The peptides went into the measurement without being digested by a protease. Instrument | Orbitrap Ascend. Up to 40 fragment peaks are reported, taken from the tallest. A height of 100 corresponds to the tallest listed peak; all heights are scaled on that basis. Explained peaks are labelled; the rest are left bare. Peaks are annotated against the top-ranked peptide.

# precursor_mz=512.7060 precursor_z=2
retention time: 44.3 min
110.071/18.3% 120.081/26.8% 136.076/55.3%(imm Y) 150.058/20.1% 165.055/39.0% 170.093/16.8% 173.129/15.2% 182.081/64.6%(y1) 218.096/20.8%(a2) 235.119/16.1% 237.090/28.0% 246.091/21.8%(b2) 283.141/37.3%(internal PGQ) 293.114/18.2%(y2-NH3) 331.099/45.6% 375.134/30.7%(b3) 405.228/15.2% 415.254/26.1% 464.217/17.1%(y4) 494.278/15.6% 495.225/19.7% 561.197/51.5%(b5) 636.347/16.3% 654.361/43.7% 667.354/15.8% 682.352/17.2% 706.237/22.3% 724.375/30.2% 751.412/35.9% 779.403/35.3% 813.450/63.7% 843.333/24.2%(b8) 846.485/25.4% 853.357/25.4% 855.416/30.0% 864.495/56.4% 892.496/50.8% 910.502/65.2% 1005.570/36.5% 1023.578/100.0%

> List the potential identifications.
NMEADPGQY (0.99)

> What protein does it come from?
Basigin (BSG, P35613), residues 291 to 299.

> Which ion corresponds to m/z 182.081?
The annotation at m/z 182.081 is y1, which stands for the last residue (Y), charge 1+.